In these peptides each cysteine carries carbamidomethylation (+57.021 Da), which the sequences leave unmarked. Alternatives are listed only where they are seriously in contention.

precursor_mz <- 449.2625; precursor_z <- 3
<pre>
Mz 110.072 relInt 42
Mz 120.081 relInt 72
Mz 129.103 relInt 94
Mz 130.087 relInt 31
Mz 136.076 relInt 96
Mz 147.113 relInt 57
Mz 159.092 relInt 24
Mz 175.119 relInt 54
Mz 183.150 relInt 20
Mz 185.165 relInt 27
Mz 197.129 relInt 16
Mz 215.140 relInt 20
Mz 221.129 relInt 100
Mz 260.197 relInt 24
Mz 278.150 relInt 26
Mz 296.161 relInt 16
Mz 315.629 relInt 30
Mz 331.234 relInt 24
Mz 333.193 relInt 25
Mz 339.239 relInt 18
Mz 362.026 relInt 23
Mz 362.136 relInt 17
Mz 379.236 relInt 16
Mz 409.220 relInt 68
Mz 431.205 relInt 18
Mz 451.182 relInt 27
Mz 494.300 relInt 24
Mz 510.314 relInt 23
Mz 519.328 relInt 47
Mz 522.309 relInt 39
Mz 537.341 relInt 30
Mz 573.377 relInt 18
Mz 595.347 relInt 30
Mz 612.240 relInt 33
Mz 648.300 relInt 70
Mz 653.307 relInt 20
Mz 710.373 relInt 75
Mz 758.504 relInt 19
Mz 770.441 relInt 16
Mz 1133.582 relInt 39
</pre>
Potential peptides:
1. KLPPTVDTYALK (confidence 99%)
Modifications: none | Chemical formula: C63H104N14O18 | Error: +0.3 ppm | Share of listed intensity explained: 42% | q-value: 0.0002 | Source protein: Polyadenylate-binding protein (Tb09.211.2150, Q38DU2) | Location: 102-113 | Order not shown by the fragments: K1-P3, P4-T5
Fragment assignments:
<pre>
Mz 110.072 relInt 42 label ?
Mz 120.081 relInt 72 label ?
Mz 129.103 relInt 94 label y1-H2O
Mz 130.087 relInt 31 label y1-NH3
Mz 136.076 relInt 96 label Y immonium
Mz 147.113 relInt 57 label y1
Mz 159.092 relInt 24 label ?
Mz 175.119 relInt 54 label ?
Mz 183.150 relInt 20 label ?
Mz 185.165 relInt 27 label ?
Mz 197.129 relInt 16 label ?
Mz 215.140 relInt 20 label ?
Mz 221.129 relInt 100 label ?
Mz 260.197 relInt 24 label y2
Mz 278.150 relInt 26 label internal-PPT-H2O
Mz 296.161 relInt 16 label internal-PPT
Mz 315.629 relInt 30 label ?
Mz 331.234 relInt 24 label y3
Mz 333.193 relInt 25 label ?
Mz 339.239 relInt 18 label b3
Mz 362.026 relInt 23 label ?
Mz 362.136 relInt 17 label ?
Mz 379.236 relInt 16 label ?
Mz 409.220 relInt 68 label ?
Mz 431.205 relInt 18 label ?
Mz 451.182 relInt 27 label internal-DTYA
Mz 494.300 relInt 24 label y4
Mz 510.314 relInt 23 label ?
Mz 519.328 relInt 47 label b5-H2O
Mz 522.309 relInt 39 label ?
Mz 537.341 relInt 30 label b5
Mz 573.377 relInt 18 label ?
Mz 595.347 relInt 30 label y5
Mz 612.240 relInt 33 label ?
Mz 648.300 relInt 70 label ?
Mz 653.307 relInt 20 label ?
Mz 710.373 relInt 75 label y6
Mz 758.504 relInt 19 label ?
Mz 770.441 relInt 16 label ?
Mz 1133.582 relInt 39 label ?
</pre>

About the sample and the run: Origin (species): Trypanosoma brucei. Sample details: material: cells; time: bloodstream form. The protease here was trypsin. Instrument for these spectra: Q Exactive. Fragment m/z values are singly charged equivalents where a charge could be assigned, and as recorded otherwise.